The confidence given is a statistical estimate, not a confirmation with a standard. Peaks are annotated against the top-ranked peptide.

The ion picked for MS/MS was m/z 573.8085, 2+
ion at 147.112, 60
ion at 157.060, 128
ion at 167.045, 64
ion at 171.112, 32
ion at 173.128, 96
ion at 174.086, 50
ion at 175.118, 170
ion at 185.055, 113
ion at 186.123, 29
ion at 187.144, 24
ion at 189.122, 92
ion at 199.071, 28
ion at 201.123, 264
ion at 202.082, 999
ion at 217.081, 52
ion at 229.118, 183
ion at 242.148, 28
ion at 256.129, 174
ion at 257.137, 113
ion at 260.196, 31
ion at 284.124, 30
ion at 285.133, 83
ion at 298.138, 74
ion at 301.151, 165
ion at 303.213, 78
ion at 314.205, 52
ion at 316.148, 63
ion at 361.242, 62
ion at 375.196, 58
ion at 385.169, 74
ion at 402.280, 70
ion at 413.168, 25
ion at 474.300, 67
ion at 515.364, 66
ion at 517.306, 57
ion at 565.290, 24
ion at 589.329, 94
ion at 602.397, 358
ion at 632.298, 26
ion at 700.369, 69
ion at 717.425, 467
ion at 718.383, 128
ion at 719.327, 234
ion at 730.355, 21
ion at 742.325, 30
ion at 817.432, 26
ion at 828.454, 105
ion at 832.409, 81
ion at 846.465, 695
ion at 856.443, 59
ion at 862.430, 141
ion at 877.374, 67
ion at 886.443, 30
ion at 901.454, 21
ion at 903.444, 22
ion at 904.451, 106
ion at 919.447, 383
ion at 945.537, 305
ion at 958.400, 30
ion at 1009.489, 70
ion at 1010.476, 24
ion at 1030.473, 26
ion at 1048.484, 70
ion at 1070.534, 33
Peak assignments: {"147.112": "y(1)", "173.128": "int. SI-CO", "174.086": "a(2)", "185.055": "b(2)-NH3", "201.123": "int. SI", "202.082": "b(2)", "229.118": "int. VE", "284.124": "b(3)-NH3", "298.138": "int. DSI-H2O", "301.151": "b(3)", "303.213": "y(2)", "316.148": "int. DSI", "402.280": "y(3)", "413.168": "b(4)-NH3", "515.364": "y(4)", "565.290": "precursor-NH3^2", "602.397": "y(5)", "717.425": "y(6)", "828.454": "y(7)-H2O", "846.465": "y(7)", "945.537": "y(8)"}
Rank 1: SNVEDSIVRK
Est. probability: 0.99
Also possible: n/a
Theoretical neutral mass: 1145.6041 Da
Error: -1.4 ppm
Explained intensity: 57%
Backbone bonds with an ion: 8 of 9
Protein match: Cullin-5 (CUL5, Q93034)
Protein's organism: Homo sapiens
Neutral mass: 1145.602 Da

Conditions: This sample is of Homo sapiens origin. Cleaved with trypsin. Instrument: Q Exactive HF.